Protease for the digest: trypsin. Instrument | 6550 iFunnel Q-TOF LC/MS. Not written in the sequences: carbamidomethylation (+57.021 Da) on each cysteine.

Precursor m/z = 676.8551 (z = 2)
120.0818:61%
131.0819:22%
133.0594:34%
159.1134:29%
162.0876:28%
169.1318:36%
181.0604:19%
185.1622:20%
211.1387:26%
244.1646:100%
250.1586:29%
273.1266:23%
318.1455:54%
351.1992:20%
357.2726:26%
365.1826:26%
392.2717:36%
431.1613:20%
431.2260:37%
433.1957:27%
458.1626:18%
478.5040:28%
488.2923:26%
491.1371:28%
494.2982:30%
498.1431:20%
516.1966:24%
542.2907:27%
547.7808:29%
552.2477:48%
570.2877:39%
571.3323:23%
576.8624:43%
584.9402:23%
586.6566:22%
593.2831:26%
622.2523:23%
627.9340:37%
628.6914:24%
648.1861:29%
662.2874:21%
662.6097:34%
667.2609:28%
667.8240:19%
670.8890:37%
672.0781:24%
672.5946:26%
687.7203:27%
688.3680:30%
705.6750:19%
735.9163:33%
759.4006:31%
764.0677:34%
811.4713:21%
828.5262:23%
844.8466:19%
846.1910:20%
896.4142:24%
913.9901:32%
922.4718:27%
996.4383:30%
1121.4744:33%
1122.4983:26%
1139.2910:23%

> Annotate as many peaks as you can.
159.1134 is a2, 244.1646 is y2, 318.1455 is b3, 431.2260 is b4, 488.2923 is y4, 688.3680 is y6, 759.4006 is y7, 922.4718 is y8, 996.4383 is b9

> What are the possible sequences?
* SVMLYAAEMIPK | strong

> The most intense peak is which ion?
m/z 244.1646: y2, the last 2 residues (PK), charge 1+.

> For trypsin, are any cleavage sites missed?
No missed cleavages.

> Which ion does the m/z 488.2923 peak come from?
The annotation at m/z 488.2923 is y4, which stands for the last 4 residues (MIPK), charge 1+.

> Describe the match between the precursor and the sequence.
The error is +5.7 ppm relative to the theoretical m/z of 676.8513.